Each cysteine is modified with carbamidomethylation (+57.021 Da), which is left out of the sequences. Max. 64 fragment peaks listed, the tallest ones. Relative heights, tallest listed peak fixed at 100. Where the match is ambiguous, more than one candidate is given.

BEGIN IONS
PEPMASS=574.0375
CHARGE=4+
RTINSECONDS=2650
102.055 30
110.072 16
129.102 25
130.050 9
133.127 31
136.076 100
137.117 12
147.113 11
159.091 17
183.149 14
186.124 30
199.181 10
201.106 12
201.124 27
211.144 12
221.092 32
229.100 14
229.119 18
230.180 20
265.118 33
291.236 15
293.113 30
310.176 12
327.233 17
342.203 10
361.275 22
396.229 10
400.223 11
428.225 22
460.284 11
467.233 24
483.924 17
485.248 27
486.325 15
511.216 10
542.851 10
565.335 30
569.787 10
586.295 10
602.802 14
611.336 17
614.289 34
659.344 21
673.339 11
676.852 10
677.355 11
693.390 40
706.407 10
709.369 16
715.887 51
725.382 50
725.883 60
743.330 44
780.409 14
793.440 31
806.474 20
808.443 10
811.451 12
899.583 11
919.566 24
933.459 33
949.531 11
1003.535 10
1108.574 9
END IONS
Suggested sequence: RVGN[Deamidated]GEETPMIGDKVYVHYK (very strong)
Mods: deamidation on N4
Elemental formula: C101H157N27O32S
Theoretical neutral mass: 2292.1209 Da
Intensity explained: 44%
Backbone bonds with an ion: 12 of 19
Protein's organism: Homo sapiens
Neutral mass: 2292.121 Da
Stretches of unproven order: R1-N4, G12-K14, Y16-H18
Peaks accounted for:
imm. E 102.055
imm. H 110.072
y1-H2O 129.102
imm. Y 136.076
y1 147.113
y2 310.176
b4 428.225
b5-H2O 467.233
y12+++ 483.924
b5 485.248
prec-NH3++++ 569.787
a6 586.295
y10++ 611.336
b6 614.289
y11++ 676.852
y11++ isotope 677.355
y5 709.369
y12++ 725.382
y12++ isotope 725.883
b7 743.330
y6 808.443
y16++ 933.459
y9 1108.574

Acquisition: The sample comes from Homo sapiens. Sample details: extract: whole proteome; method: triplex SILAC (light/medium/heavy), basic reversed-phase fractionation, Q Exactive; silac mix: light DMSO, medium lenalidomide 1 uM, heavy lenalidomide 10 uM; fraction: 03. enzyme=trypsin. Dissociation method: HCD.